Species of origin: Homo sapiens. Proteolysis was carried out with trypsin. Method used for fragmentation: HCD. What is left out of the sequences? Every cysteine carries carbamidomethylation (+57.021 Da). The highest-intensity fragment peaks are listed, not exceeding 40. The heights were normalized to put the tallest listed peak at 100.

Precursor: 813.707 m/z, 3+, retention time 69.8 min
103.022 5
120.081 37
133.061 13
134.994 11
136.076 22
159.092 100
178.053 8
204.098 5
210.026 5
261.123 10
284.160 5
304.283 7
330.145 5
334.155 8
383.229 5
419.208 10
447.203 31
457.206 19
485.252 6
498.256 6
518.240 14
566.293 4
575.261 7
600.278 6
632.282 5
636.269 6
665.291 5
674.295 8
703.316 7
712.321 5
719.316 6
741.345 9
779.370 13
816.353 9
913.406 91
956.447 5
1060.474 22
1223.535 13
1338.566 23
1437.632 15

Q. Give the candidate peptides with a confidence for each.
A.
#1 (ac)-AFWAGGSPSVVDYFPSEDFYR (99%)

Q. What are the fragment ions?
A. F immonium at 120.081; Y immonium at 136.076; W immonium at 159.092; b2 at 261.123; internal PSV at 284.160; internal FW at 334.155; internal PSVV at 383.229; a3 at 419.208; b3 at 447.203; y7++ at 457.206; y3 at 485.252; internal PSVVD at 498.256; b4 at 518.240; b5 at 575.261; y4 at 600.278; b6 at 632.282; b7 at 719.316; y7 at 913.406; y8 at 1060.474; y9 at 1223.535; y10 at 1338.566; y11 at 1437.632

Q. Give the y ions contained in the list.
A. y3, y4, y7, y8, y9, y10 and y11.

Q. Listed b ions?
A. b2, b3, b4, b5, b6 and b7.